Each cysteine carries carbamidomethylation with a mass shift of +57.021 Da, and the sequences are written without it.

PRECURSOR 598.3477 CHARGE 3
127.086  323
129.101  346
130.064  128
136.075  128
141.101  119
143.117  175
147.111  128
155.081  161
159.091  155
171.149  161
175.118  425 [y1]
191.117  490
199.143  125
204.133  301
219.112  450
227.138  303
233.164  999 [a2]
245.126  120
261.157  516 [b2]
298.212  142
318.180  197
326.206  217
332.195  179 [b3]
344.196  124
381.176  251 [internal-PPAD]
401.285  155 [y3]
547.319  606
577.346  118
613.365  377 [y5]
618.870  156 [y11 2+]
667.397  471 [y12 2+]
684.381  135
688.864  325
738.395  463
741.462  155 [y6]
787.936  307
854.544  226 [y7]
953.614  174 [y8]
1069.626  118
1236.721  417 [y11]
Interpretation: LFAAGPPADVLKPDILR (prob. 0.99)
Formula: C84H137N21O22
Precursor error: -1.9 ppm
Share of listed intensity explained: 41%
Protein: Manganese transport system, ATPase component (mntB, A0A0K2G809)
Location: 224-240
Taxon: Nitrospira moscoviensis
Measured neutral mass: 1792.021 Da
Stretches of unproven order: L1-F2, A4-G5, P7-D9, P13-D14

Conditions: Sample organism: Nitrospira moscoviensis. Sample conditions: run type: fraction series; strain: M-1; genome: NZ_CP011801.1; material: cells; medium: NOB mineral salts medium with nitrite; setting: membrane bioreactor, steady state; extract: soluble protein fraction, high pH reversed-phase fractionated; fraction: high pH fraction 8. Proteins were digested with trypsin. The spectra were recorded on Q Exactive.